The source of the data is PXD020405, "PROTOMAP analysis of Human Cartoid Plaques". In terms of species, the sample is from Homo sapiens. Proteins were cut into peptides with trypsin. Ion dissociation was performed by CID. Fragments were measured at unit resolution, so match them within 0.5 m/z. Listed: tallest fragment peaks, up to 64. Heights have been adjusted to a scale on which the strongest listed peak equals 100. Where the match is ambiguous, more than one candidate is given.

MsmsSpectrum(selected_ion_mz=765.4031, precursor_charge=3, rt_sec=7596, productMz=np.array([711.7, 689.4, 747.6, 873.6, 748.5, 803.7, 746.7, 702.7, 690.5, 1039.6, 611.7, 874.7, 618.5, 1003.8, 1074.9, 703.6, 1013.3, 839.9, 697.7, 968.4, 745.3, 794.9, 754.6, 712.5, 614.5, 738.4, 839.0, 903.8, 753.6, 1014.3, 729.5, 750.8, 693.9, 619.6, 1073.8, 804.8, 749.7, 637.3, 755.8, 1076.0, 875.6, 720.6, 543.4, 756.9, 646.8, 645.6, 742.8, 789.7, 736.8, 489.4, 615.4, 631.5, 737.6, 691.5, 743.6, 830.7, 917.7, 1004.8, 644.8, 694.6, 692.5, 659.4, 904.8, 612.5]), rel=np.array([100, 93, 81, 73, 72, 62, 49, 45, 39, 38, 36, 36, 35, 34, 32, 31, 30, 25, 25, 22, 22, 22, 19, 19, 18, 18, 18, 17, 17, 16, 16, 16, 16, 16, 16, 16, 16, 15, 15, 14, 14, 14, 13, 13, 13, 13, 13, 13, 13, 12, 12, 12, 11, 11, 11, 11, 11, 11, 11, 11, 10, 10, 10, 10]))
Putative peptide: (cam)-VLEELHKAEDSLLAAEEAAAK (20%) / VLE(cam)ELHKAEDSLLAAEEAAAK (10%) / VLEE(cam)LHKAEDSLLAAEEAAAK (10%) / VLEELH(cam)KAEDSLLAAEEAAAK (10%)
Observed mass: 2293.187 Da
Fragment annotation under the best match:
489.4 → y5
618.5 → y6
689.4 → y7
873.6 → y9
1073.8 → y11
659.4 → y13^2+
1013.3 → y19^2+
611.7 → b10^2+
711.7 → b12^2+
803.7 → b14^2+
839.0 → b15^2+
903.8 → b16^2+
968.4 → b17^2+
1003.8 → b18^2+
1074.9 → b20^2+
619.6 → y6 isotope
690.5 → y7 isotope
874.7 → y9 isotope